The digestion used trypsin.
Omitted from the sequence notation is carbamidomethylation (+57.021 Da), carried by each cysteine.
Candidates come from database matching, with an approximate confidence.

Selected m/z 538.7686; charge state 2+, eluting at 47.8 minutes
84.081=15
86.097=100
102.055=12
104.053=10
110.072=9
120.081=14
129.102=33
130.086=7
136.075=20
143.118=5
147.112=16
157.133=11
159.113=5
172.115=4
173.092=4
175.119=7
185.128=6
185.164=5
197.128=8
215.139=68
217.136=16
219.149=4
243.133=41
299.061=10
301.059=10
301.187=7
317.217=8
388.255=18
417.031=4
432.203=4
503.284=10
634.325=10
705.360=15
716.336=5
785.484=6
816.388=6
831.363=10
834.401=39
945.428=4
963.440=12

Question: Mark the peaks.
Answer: [(147.112, "y1"), (317.217, "y3"), (388.255, "y4"), (503.284, "y5"), (634.325, "y6"), (705.360, "y7"), (834.401, "y8"), (963.440, "y9"), (243.133, "b2"), (129.102, "y1-H2O"), (130.086, "y1-NH3"), (816.388, "y8-H2O"), (945.428, "y9-H2O"), (215.139, "a2"), (84.081, "imm. K-NH3"), (86.097, "imm. L/I"), (102.055, "imm. E"), (104.053, "imm. M")]

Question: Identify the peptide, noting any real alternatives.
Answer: LEEAMDAGIK
Conf.: 0.99

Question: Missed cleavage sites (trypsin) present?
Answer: No missed cleavages.

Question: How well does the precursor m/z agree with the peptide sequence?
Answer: The theoretical m/z is 538.7683, which gives an error of +0.6 ppm.

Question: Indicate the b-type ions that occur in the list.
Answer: b2.

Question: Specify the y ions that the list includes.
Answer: y1, y3, y4, y5, y6, y7, y8 and y9.